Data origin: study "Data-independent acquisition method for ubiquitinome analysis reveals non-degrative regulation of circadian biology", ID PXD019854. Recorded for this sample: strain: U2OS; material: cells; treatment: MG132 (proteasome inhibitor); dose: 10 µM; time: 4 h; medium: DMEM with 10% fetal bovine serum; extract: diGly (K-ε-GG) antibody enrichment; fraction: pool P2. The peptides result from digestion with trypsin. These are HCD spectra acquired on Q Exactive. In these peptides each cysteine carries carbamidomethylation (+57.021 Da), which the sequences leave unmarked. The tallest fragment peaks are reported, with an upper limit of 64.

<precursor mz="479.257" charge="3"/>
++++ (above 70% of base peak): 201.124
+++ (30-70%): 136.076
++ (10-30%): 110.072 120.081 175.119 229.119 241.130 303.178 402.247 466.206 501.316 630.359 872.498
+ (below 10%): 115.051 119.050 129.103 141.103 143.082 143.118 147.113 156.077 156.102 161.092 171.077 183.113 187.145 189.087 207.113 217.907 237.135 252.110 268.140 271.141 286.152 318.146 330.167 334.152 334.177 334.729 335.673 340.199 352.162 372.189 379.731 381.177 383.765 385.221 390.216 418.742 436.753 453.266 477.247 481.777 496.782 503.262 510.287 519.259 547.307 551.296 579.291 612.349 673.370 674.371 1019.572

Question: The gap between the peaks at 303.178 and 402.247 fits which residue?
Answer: The gap comes to 99.069. The residue that fits is valine (V), residue mass 99.068.

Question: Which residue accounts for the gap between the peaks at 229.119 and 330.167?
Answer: The spacing comes out at 101.048. That corresponds to threonine (T), residue mass 101.048.

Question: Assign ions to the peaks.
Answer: 120.081 F immonium, 161.092 internal TS-CO, 171.077 internal TS-H2O, 175.119 y1, 189.087 internal TS, 201.124 a2, 229.119 b2, 286.152 y2-NH3, 303.178 y2, 330.167 b3, 372.189 internal K(+114.04)E, 385.221 y3-NH3, 390.216 internal FK(+114.04), 402.247 y3, 436.753 y6^2, 477.247 internal SFK(+114.04), 501.316 y4, 510.287 y7^2, 519.259 internal FK(+114.04)E, 612.349 y5-H2O, 630.359 y5, 872.498 y6, 1019.572 y7

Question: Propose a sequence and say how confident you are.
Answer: DITSFK(+114.04)EVVQR [near certain]

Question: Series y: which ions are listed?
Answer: y1, y2, y3, y4, y5, y6 and y7.